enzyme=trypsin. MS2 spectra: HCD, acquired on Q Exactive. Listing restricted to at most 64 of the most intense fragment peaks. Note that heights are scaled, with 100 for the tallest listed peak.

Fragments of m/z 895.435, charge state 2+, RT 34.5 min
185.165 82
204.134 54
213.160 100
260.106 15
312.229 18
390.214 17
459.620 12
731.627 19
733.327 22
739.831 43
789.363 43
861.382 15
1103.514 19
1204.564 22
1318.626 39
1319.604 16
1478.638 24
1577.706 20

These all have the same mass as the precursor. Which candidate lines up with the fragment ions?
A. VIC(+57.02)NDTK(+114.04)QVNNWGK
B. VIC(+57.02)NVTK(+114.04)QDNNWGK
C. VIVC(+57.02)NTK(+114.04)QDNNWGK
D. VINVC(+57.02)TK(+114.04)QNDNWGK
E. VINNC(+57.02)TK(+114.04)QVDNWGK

Best fit: C
The b and y ions that match come to 5 for A, 9 for B, 13 for C, 9 for D and 5 for E.

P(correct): 99%
Fragment ions: 185.165 a2; 204.134 y2; 213.160 b2; 260.106 internal VC(+57.02); 312.229 b3; 390.214 y3; 733.327 y6; 739.831 y11 2+; 789.363 y12 2+; 861.382 y7; 1103.514 y8; 1204.564 y9; 1318.626 y10; 1478.638 y11; 1577.706 y12